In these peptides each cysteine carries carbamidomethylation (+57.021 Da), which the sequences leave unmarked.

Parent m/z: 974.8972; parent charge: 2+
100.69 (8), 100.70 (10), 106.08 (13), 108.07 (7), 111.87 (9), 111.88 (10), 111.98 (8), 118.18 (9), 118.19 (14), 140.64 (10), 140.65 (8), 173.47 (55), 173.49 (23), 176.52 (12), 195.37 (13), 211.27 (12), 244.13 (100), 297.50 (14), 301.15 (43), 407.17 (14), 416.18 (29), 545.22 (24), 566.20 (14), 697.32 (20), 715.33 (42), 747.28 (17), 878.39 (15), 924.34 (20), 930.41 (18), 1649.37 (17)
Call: VFCNENCFYGLEDGPQ
Reliability: 99%
Alternative assignments: n/a
Protein: Glucose 1-dehydrogenase (SJAG_02010, B6JZH0) | Residues: 307-322 | Taxon: Schizosaccharomyces japonicus | Precursor neutral mass: 1947.780 Da | Stretches of unproven order: V1-C7, G10-L11, P15-Q16
Assignments:
* 244.13 = y2
* 301.15 = y3
* 416.18 = y4
* 545.22 = y5
* 697.32 = y7-H2O
* 715.33 = y7
* 747.28 = b6-NH3
* 878.39 = y8
* 924.34 = b7

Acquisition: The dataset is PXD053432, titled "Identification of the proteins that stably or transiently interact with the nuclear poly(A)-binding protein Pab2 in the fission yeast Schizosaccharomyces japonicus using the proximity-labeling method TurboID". The sample comes from Schizosaccharomyces japonicus. The sample: material: vegetative cells; genotype: Pab2-TurboID fusion; treatment: bait: Pab2-TurboID proximity labeling; extract: streptavidin enrichment of biotinylated proteins. Proteolysis was carried out with trypsin. Note that the data were acquired on Orbitrap Fusion with HCD fragmentation.